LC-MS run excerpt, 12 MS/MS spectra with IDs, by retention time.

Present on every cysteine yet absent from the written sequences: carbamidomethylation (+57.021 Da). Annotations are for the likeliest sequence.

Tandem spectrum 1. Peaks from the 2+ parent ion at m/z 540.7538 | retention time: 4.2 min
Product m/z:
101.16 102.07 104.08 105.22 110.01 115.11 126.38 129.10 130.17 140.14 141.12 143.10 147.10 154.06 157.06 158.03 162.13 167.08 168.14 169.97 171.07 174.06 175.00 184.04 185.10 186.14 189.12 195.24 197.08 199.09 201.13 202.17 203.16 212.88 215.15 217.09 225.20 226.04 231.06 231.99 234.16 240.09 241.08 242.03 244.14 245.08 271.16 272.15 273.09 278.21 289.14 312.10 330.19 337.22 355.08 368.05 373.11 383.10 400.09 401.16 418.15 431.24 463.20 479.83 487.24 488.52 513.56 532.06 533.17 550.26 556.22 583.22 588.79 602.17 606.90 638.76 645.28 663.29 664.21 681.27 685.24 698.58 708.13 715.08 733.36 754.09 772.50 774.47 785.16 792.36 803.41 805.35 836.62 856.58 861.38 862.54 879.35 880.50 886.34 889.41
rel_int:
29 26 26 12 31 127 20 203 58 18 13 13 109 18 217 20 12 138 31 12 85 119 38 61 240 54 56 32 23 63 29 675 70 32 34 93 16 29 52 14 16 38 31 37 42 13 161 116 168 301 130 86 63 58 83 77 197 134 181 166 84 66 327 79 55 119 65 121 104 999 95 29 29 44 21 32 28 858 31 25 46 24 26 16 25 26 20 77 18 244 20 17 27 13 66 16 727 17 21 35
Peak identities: 104.08 [immonium M]; 129.10 [y1-H2O]; 147.10 [y1]; 174.06 [a2]; 184.04 [b2-H2O]; 185.10 [b2-NH3]; 202.17 [b2]; 271.16 [b3-H2O]; 278.21 [y2]; 289.14 [b3]; 400.09 [b4-H2O]; 418.15 [b4]; 463.20 [y4]; 550.26 [y5]; 645.28 [y6-H2O]; 663.29 [y6]; 664.21 [y6 isotope]; 792.36 [y7]; 803.41 [b8]; 861.38 [y8-H2O]; 862.54 [y8-H2O isotope]; 879.35 [y8]; 880.50 [y8 isotope]
Interpretation: SNSEISGQMK (99%)
Intensity explained: 58%
Residues the ladder does not order: S1-N2, G7-Q8

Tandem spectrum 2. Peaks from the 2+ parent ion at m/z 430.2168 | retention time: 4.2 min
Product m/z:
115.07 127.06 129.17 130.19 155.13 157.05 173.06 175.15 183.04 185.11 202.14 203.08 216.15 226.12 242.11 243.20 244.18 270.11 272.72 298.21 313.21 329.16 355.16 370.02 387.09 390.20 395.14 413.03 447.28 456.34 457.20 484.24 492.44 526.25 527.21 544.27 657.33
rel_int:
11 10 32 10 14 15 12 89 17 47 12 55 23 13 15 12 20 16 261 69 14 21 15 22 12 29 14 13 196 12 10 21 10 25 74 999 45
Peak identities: 175.15 [y1]; 185.11 [b2-H2O]; 203.08 [b2]; 272.72 [y5++]; 298.21 [b3-H2O]; 329.16 [y6++]; 390.20 [y3]; 447.28 [y4]; 526.25 [y5-H2O]; 527.21 [y5-NH3]; 544.27 [y5]
Interpretation: DSLPGSQR (99%)
Intensity explained: 82%
Residues the ladder does not order: D1-S2, S6-Q7

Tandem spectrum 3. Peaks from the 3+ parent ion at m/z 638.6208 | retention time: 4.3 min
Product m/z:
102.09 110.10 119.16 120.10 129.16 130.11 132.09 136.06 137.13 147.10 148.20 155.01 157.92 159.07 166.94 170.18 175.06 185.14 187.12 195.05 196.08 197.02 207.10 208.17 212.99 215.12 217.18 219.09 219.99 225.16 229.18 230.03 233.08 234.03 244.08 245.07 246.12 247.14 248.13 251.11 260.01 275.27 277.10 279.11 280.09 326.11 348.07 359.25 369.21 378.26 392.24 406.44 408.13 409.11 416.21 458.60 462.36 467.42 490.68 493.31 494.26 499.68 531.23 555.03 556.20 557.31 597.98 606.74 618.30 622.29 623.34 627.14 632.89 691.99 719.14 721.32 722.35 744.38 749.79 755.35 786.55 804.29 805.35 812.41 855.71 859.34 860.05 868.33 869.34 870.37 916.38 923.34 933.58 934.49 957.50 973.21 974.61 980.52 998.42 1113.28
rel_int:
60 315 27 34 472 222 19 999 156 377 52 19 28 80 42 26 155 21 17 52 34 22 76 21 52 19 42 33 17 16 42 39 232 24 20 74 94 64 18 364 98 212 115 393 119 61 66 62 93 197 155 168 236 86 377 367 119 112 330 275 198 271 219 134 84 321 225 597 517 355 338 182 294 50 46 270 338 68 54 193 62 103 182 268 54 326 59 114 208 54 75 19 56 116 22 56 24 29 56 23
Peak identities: 110.10 [immonium H]; 159.07 [immonium W]; 175.06 [y1]; 229.18 [y2-NH3]; 246.12 [y2]; 326.11 [b2-NH3]; 359.25 [y3]; 378.26 [y7++]; 416.21 [y4]; 531.23 [y5]; 557.31 [b15+++]; 618.30 [y6]; 632.89 [precursor-H2O+++]; 744.38 [b6]; 749.79 [b13++]; 755.35 [y7]; 786.55 [y15++]; 812.41 [y8]; 859.34 [b7]
Interpretation: WRDTANDNEGHSDGLAR (99%)
Intensity explained: 25%
Residues the ladder does not order: W1-R2, D3-N6, N8-E9

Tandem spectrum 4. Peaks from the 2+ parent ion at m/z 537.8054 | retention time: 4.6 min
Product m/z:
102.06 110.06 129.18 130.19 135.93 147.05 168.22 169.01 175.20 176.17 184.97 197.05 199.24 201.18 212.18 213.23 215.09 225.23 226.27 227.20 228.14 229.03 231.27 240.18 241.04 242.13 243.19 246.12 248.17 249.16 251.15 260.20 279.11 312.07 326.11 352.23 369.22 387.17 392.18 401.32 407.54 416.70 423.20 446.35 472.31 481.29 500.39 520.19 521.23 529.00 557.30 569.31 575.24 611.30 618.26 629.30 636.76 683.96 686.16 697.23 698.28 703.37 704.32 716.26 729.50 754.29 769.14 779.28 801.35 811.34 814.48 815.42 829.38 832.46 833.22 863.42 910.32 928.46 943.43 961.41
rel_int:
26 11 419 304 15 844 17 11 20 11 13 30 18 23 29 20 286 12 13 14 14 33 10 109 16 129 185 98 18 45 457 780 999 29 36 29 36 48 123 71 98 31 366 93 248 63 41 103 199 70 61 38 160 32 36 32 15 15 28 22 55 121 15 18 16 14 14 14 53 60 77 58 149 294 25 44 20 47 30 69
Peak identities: 129.18 [y1-H2O]; 147.05 [y1]; 215.09 [a2]; 229.03 [y2-NH3]; 243.19 [b2]; 246.12 [y2]; 279.11 [y5-H2O++]; 352.23 [y6++]; 416.70 [y7++]; 446.35 [y4]; 472.31 [y8-H2O++ or a4]; 481.29 [y8++]; 557.30 [y5-H2O]; 575.24 [y5]; 611.30 [b5-H2O]; 629.30 [b5]; 698.28 [b6-H2O]; 703.37 [y6]; 704.32 [y6 isotope]; 716.26 [b6]; 801.35 [a7]; 811.34 [b7-H2O]; 814.48 [y7-H2O]; 829.38 [b7]; 832.46 [y7]; 928.46 [b8]; 943.43 [y8-H2O]; 961.41 [y8]
Interpretation: LEEKESLVK (99%)
Intensity explained: 55%
Residues the ladder does not order: none

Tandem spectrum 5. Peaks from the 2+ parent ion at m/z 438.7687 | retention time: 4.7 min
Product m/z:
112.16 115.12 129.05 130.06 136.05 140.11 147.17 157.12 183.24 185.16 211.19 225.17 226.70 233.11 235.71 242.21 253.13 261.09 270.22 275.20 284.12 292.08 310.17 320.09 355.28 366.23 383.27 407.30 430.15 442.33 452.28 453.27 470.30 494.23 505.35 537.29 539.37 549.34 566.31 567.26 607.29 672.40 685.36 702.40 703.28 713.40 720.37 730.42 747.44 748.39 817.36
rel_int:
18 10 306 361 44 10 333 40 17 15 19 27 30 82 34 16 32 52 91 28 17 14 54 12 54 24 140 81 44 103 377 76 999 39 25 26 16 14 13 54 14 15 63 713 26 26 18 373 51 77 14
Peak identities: 129.05 [a1 or y1-H2O]; 130.06 [y1-NH3]; 136.05 [immonium Y]; 147.17 [y1]; 253.13 [b2-NH3]; 270.22 [b2]; 310.17 [y2]; 355.28 [a3]; 366.23 [b3-NH3]; 383.27 [b3]; 407.30 [y3]; 442.33 [a4]; 452.28 [b4-H2O]; 470.30 [b4]; 494.23 [y4]; 567.26 [b5]; 702.40 [a6 or y6-H2O]; 713.40 [b6-NH3]; 730.42 [b6]
Interpretation: RLISPYK (99%)
Intensity explained: 82%
Residues the ladder does not order: R1-L2

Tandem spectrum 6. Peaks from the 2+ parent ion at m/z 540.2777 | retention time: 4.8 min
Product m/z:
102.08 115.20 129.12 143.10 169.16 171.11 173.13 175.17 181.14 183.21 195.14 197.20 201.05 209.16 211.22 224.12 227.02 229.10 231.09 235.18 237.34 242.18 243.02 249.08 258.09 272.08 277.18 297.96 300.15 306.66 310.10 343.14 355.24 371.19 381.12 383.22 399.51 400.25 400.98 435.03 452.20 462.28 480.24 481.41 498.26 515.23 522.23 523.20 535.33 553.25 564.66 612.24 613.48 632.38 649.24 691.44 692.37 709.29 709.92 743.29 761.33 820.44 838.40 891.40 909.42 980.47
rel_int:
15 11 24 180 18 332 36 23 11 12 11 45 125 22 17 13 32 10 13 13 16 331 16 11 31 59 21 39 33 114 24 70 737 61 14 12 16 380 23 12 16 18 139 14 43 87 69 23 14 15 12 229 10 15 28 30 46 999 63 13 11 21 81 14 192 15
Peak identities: 143.10 [a2]; 171.11 [b2]; 175.17 [y1]; 242.18 [b3]; 258.09 [y5++]; 306.66 [y6++]; 355.24 [y7++]; 371.19 [b4]; 400.25 [y4]; 498.26 [y5-NH3]; 515.23 [y5]; 612.24 [y6]; 691.44 [y7-H2O]; 692.37 [y7-NH3]; 709.29 [y7]; 820.44 [y8-H2O]; 838.40 [y8]; 909.42 [y9]
Interpretation: VAAEPPDGPAR (99%)
Intensity explained: 75%
Residues the ladder does not order: V1-A2, G8-A10

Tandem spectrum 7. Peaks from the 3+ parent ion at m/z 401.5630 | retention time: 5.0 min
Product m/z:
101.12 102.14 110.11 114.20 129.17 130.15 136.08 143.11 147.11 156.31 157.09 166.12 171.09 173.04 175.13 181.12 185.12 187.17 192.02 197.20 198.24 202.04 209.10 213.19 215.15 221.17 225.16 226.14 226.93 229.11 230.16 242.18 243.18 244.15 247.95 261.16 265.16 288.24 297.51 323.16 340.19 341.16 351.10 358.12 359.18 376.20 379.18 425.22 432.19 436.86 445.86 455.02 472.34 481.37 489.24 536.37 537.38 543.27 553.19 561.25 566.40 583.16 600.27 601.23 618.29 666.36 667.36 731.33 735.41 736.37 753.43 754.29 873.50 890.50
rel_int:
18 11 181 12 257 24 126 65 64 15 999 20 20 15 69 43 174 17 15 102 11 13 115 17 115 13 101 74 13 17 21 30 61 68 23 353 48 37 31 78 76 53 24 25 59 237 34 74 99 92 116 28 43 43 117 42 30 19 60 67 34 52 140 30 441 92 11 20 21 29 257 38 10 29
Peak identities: 110.11 [immonium H]; 129.17 [b2]; 157.09 [y1-H2O]; 175.13 [y1]; 225.16 [b3-NH3 or b5++]; 242.18 [b3]; 288.24 [y2]; 425.22 [y3]; 432.19 [b5-H2O]; 436.86 [y7-H2O++]; 445.86 [y7++]; 481.37 [y8++]; 566.40 [y10++]; 666.36 [y5]; 667.36 [y5 isotope]; 735.41 [y6-H2O]; 736.37 [y6-NH3]; 753.43 [y6]; 754.29 [y6 isotope]; 890.50 [y7]
Interpretation: AGLAHSLQHLR (99%)
Intensity explained: 43%
Residues the ladder does not order: L7-Q8

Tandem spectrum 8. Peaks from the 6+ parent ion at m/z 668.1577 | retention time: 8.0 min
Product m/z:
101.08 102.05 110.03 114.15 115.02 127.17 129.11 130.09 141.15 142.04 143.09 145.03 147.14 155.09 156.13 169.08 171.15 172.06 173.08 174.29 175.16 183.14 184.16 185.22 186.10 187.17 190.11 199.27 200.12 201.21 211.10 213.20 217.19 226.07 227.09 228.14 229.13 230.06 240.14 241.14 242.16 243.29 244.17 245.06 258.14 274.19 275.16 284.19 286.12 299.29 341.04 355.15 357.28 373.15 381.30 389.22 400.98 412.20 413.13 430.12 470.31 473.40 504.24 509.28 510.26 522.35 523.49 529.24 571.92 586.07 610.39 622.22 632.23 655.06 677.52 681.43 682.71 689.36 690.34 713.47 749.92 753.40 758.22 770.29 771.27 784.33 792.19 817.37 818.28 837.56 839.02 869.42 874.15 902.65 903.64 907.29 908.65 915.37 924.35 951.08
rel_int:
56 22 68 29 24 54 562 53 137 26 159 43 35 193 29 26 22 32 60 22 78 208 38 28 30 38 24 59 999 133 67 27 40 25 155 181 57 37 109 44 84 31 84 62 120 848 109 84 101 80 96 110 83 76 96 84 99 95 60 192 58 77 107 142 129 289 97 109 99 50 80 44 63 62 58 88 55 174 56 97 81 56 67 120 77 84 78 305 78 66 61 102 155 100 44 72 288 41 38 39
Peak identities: 110.03 [immonium H]; 175.16 [y1]; 200.12 [a2]; 211.10 [b2-NH3]; 228.14 [b2]; 274.19 [y2]; 389.22 [y3]; 504.24 [y4]; 522.35 [y9++]; 571.92 [y10++]; 689.36 [y6]; 817.37 [y7]; 818.28 [y7 isotope]; 908.65 [y16++]
Interpretation: NIDGIGDQEVIKPENGEHQDSTLKEDVPEQGKDDVR (90%)
Intensity explained: 35%
Residues the ladder does not order: N1-I2, D3-D20, S21-D26, P28-E29, G31-K32

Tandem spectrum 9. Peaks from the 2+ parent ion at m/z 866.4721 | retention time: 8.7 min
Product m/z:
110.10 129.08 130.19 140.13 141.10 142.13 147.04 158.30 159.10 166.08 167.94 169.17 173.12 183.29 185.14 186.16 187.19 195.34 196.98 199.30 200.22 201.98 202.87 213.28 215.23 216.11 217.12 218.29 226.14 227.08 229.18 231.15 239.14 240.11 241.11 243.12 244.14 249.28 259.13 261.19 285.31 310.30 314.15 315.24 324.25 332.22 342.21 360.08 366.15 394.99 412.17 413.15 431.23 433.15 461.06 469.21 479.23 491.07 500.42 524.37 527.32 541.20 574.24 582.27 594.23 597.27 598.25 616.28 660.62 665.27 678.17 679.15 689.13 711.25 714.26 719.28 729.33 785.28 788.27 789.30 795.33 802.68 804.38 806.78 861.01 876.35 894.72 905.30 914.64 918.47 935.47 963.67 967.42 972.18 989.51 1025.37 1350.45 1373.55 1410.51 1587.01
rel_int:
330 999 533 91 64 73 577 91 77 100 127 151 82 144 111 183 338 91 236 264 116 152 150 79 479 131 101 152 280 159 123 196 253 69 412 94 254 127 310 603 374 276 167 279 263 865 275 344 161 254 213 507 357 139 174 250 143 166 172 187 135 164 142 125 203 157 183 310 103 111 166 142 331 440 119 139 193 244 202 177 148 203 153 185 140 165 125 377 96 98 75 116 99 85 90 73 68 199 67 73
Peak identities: 129.08 [y1-H2O]; 147.04 [y1]; 187.19 [a2]; 215.23 [b2]; 243.12 [y2-H2O]; 244.14 [y2-NH3]; 261.19 [y2]; 310.30 [b3-H2O]; 314.15 [y3-H2O]; 332.22 [y3]; 413.15 [y4-H2O]; 431.23 [y4]; 598.25 [y6-H2O]; 616.28 [y6]; 989.51 [a9]
Interpretation: LTIYDARPSVNAVANK (99%)
Intensity explained: 29%
Residues the ladder does not order: L1-T2, I3-V10, N11-A12

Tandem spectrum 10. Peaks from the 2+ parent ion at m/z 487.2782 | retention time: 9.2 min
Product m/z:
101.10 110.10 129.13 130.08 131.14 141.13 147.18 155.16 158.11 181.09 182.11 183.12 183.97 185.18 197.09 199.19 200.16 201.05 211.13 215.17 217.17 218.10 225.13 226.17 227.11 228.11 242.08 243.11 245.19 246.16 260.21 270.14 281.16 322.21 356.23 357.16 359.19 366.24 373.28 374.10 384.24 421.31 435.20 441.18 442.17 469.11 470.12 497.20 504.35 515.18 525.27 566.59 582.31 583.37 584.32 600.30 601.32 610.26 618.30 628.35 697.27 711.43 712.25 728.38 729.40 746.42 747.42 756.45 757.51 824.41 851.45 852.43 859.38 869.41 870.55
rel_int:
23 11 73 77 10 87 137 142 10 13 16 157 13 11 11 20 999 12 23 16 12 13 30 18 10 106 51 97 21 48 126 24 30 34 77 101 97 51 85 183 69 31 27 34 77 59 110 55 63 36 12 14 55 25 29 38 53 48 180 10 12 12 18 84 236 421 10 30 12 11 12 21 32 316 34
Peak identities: 129.13 [y1-H2O]; 130.08 [y1-NH3]; 147.18 [y1]; 200.16 [a2]; 211.13 [b2-NH3]; 228.11 [b2]; 243.11 [y2-NH3]; 260.21 [y2]; 373.28 [y3]; 374.10 [y6++]; 470.12 [b4]; 504.35 [y4]; 584.32 [b5-NH3]; 618.30 [y5]; 728.38 [y6-H2O]; 729.40 [y6-NH3]; 746.42 [y6]; 747.42 [y6 isotope]
Interpretation: NIQNMILK (99%)
Intensity explained: 57%
Residues the ladder does not order: N1-I2

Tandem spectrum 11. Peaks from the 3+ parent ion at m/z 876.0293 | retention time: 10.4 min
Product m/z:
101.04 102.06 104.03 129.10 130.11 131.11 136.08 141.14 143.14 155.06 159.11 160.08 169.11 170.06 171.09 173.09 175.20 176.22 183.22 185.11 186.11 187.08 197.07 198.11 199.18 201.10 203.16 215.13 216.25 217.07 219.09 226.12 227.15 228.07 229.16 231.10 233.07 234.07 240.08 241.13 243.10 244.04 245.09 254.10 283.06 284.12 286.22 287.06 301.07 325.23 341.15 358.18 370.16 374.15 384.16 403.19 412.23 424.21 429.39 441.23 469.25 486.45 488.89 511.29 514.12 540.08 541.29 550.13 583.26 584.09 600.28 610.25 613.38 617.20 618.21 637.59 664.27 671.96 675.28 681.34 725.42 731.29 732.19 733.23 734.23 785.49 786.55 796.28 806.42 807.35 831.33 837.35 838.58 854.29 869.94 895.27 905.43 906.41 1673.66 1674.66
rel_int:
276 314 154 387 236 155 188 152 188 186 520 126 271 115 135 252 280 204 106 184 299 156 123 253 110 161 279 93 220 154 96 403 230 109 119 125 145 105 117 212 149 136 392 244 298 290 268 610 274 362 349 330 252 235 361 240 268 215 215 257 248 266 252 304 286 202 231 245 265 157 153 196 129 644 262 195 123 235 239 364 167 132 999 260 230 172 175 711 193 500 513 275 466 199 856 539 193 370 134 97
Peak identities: 101.04 [a1]; 104.03 [immonium M]; 159.11 [immonium W]; 175.20 [y1]; 198.11 [a2]; 226.12 [b2]; 325.23 [b3]; 341.15 [y5++]; 403.19 [y3]; 511.29 [b4]; 550.13 [y4]; 610.25 [b5]; 664.27 [y5-NH3]; 671.96 [b11++]; 681.34 [y5]; 725.42 [b6]; 796.28 [y6]; 837.35 [b7-NH3]; 854.29 [b7]; 869.94 [precursor-H2O+++]; 895.27 [y7]
Interpretation: KPVWVDEEDEDEEMVDMM[+15.9949]NNR (90%); alternatively KPVWVDEEDEDEEMVDM[+15.9949]MNNR (5%)
Localization is not certain.
Intensity explained: 27%
Residues the ladder does not order: K1-P2, E8-D11, E12-M14

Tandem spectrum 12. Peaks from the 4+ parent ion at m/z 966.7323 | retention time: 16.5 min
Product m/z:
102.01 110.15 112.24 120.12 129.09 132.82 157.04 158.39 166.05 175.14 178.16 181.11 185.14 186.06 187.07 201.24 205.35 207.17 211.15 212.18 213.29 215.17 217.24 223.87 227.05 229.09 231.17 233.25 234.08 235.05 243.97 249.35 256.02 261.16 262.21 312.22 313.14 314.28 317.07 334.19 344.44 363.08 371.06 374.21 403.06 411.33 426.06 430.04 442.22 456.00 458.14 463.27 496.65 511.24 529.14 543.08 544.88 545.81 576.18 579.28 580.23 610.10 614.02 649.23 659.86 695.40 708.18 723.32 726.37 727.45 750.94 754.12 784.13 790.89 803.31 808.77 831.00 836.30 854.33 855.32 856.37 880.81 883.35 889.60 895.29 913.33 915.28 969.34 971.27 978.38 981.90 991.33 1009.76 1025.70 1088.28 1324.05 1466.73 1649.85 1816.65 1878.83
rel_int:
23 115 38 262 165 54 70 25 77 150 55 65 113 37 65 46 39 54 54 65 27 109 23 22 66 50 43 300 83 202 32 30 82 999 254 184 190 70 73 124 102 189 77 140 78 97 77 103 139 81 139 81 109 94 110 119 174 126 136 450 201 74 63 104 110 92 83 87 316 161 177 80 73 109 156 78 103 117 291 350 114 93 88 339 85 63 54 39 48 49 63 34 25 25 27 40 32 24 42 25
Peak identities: 110.15 [immonium H]; 120.12 [immonium F]; 175.14 [y1]; 233.25 [a2]; 261.16 [b2]; 312.22 [y2]; 374.21 [b3]; 411.33 [y3]; 544.88 [y9++]; 579.28 [y5]; 580.23 [y5 isotope]; 726.37 [y6]; 727.45 [y6 isotope]; 836.30 [b7]; 854.33 [y7]; 889.60 [y15++]; 981.90 [y17++]
Interpretation: LFLFGEEPSKLDQDVLAALECADVDPHQFPAVHR (90%)
Intensity explained: 39%
Residues the ladder does not order: L1-F2, F4-E7, P8-A17, A18-L19, E20-D25, P26-H27, P30-A31

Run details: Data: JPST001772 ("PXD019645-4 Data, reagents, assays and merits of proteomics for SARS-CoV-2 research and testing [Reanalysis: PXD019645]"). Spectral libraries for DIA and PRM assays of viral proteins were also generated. Proteolysis was carried out with trypsin. Which instrument? Orbitrap Fusion Lumos. Fragment masses are of low resolution, good to about 0.5 m/z.